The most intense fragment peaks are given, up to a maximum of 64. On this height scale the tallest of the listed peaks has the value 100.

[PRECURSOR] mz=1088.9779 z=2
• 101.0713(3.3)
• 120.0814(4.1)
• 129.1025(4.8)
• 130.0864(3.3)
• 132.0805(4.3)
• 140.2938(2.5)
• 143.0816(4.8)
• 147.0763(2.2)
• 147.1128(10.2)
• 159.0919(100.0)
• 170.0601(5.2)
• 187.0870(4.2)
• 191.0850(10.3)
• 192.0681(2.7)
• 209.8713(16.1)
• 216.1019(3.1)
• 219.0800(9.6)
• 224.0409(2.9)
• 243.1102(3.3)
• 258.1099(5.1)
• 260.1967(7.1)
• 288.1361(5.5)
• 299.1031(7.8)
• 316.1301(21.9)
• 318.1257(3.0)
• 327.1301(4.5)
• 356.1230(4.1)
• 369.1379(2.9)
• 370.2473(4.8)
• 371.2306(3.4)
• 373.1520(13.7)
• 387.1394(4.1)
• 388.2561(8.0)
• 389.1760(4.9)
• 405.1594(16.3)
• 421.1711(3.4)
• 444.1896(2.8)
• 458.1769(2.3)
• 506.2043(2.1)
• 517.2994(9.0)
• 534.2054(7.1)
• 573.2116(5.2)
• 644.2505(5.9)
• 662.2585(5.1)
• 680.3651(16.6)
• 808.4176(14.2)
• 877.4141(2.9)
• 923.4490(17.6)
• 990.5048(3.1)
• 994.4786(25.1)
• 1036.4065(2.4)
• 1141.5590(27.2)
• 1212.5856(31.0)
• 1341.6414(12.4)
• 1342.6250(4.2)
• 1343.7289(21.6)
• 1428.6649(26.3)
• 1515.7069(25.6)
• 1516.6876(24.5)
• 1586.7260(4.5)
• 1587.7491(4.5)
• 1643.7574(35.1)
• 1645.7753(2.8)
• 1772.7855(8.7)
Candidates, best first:
* SMWEGASSEAFADQYEQLK (prob. 0.99)
PTMs: none
Monoisotopic mass: 2175.9419 Da
Error: -0.3 ppm
Share of listed intensity explained: 78%
Protein match: Protein YukE (yukE, C0SP85)
Protein positions: 42-60
Fragment assignments: imm Q (101.0713) | imm F (120.0814) | y1-H2O (129.1025) | y1-NH3 (130.0864) | y1 (147.1128) | imm W (159.0919) | a2 (191.0850) | b2 (219.0800) | int(EQ) (258.1099) | y2 (260.1967) | int(WE-CO) (288.1361) | int(WE) (316.1301) | int(MW) (318.1257) | y3-H2O (370.2473) | y3-NH3 (371.2306) | int(WEG) (373.1520) | y3 (388.2561) | b3 (405.1594) | int(QYE) (421.1711) | int(WEGA) (444.1896) | a4 (506.2043) | y4 (517.2994) | b4 (534.2054) | b5-H2O (573.2116) | b6-H2O (644.2505) | b6 (662.2585) | y5 (680.3651) | y6 (808.4176) | y7 (923.4490) | y8 (994.4786) | b10 (1036.4065) | y9 (1141.5590) | y10 (1212.5856) | y11 (1341.6414) | y12 (1428.6649) | y13 (1515.7069) | y14 (1586.7260) | y15 (1643.7574) | y16 (1772.7855)

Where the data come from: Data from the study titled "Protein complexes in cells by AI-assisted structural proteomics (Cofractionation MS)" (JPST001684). In terms of species, the sample is from Bacillus subtilis subsp. subtilis str. 168. Experimental condition: strain: 168. Digestion of the proteins employed trypsin. Instrument of acquisition: Q Exactive.